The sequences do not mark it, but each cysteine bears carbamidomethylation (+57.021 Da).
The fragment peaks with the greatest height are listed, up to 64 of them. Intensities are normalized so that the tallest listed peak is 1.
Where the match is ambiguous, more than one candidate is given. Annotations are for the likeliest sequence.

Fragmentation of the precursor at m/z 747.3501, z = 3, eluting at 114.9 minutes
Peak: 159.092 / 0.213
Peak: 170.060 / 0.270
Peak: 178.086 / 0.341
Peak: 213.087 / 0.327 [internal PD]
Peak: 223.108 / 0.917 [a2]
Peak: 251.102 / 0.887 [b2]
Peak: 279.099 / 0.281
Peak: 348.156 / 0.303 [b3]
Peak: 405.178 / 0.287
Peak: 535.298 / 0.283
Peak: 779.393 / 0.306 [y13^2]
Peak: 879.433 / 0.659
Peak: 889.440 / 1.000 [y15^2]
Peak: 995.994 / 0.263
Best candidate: YSPDGYYLALSGDRDCFIK (0.60); or something unlisted (0.40)
Measured neutral mass: 2239.028 Da

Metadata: organism=Caenorhabditis elegans. Recorded for this sample: material: whole animals, neuronal proteins labelled by TurboID; genotype: pan-neuronal pkc-1(A160E) gain of function; pan-neuronal TurboID; time: young adult; extract: streptavidin-enriched proteins, total peptides. Digest: trypsin. Acquired on Q Exactive HF with HCD.